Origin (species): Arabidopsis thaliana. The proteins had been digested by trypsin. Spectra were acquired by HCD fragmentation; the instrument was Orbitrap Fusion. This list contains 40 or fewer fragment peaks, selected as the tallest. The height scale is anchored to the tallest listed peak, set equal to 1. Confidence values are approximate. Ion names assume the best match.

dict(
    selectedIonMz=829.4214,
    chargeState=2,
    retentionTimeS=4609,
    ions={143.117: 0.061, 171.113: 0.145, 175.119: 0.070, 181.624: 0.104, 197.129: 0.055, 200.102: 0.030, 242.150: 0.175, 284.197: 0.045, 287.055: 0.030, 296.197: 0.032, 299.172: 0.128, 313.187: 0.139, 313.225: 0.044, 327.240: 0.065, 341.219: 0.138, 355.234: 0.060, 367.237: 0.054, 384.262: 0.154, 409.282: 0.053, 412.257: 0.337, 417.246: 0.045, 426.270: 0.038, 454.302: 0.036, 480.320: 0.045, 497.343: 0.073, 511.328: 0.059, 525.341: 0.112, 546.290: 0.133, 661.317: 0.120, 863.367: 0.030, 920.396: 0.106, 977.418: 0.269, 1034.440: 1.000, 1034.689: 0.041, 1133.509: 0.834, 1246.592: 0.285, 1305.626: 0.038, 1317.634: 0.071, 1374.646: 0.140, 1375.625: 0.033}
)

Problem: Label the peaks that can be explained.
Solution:
  175.119 y1+
  417.246 y3+
  546.290 y4+
  661.317 y5+
  863.367 y7+
  920.396 y8+
  977.418 y9+
  1034.440 y10+
  1133.509 y11+
  1246.592 y12+
  1317.634 y13+
  1374.646 y14+
  171.113 b2+
  284.197 b3+
  341.219 b4+
  412.257 b5+
  525.341 b6+
  143.117 a2+
  313.225 a4+
  384.262 a5+
  497.343 a6+
  242.150 internal-LGA
  355.234 internal-LGAI

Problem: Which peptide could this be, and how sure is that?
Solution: AVLGAIVGGGSDDEIER (0.99)

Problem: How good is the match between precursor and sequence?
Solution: The deviation from the calculated m/z of 829.4232 is -2.2 ppm.

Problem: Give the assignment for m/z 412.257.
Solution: The peak at m/z 412.257 is the ion b5+, which here means the first 5 residues (AVLGA), charge 1+.